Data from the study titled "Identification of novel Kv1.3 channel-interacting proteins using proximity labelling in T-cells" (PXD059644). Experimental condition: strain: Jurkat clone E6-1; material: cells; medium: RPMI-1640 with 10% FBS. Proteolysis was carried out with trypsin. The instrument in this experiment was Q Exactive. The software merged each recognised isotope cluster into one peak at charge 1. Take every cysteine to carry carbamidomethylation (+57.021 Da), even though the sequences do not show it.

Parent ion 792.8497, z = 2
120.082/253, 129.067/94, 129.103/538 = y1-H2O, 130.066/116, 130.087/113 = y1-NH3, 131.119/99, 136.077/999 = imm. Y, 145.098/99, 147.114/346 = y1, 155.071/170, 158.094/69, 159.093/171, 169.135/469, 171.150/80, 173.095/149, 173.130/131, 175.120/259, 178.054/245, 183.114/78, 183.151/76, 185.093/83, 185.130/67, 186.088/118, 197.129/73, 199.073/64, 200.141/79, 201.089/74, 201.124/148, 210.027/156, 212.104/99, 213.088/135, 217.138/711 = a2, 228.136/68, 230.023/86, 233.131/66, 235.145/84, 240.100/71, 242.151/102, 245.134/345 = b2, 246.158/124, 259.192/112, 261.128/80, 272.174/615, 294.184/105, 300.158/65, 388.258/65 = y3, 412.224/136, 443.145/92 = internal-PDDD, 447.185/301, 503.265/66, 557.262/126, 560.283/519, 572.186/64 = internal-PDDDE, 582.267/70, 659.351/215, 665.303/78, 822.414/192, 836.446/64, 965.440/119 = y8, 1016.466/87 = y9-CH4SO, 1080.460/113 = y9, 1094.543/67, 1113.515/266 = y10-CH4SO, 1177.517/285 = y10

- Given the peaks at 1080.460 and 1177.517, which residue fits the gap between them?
  A difference of 97.057 is observed; it matches proline (P), residue mass 97.053.

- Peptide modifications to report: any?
  Yes (oxidation on M10).

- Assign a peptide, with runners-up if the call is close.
  LMYPDDDEAM[Oxidation]LQK
Match confidence: 0.99

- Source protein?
  Ankyrin repeat and LEM domain-containing protein 2 (ANKLE2, Q86XL3), residues 382 to 394.